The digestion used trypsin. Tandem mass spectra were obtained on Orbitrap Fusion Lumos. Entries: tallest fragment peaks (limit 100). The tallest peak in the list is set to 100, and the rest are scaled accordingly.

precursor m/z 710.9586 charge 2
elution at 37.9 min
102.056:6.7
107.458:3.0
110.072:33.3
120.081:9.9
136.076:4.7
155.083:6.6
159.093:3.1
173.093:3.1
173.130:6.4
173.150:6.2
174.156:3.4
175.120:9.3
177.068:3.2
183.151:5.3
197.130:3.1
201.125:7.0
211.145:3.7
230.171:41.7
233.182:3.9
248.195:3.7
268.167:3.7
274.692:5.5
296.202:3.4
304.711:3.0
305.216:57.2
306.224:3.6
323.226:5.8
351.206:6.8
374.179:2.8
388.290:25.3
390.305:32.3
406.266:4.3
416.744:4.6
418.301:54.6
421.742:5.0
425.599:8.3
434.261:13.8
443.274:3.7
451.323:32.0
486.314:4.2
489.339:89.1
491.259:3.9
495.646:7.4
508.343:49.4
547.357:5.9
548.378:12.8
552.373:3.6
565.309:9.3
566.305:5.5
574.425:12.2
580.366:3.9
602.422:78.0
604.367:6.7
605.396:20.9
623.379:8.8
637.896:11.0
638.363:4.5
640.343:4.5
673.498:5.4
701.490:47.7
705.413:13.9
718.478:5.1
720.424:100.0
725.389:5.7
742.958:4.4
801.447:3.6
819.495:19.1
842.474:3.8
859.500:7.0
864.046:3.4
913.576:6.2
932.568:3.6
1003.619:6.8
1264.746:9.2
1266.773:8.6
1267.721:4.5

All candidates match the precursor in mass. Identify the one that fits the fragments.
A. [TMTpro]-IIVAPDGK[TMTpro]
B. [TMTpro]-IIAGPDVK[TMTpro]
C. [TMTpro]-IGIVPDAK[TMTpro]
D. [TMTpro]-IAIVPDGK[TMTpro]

D
How many b and y ions does each candidate match? 8 for A, 5 for B, 3 for C and 12 for D.

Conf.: very high
Annotated peaks:
  197.13 int VP
  305.22 tag ion
  390.31 a1
  418.30 b1
  451.32 y1
  489.34 b2
  508.34 y2
  574.43 a3
  602.42 b3
  623.38 y3
  673.50 a4
  701.49 b4
  720.42 y4
  819.50 y5
  913.58 b6
  932.57 y6
  1003.62 y7
Probably co-isolated: [TMTpro]-EIGTHK[TMTpro]PLPGITVGDIGPK[TMTpro] [z=4] - y2 548.38, b3 604.37, y3 605.40, b4 705.41, y4 718.48, b5 842.47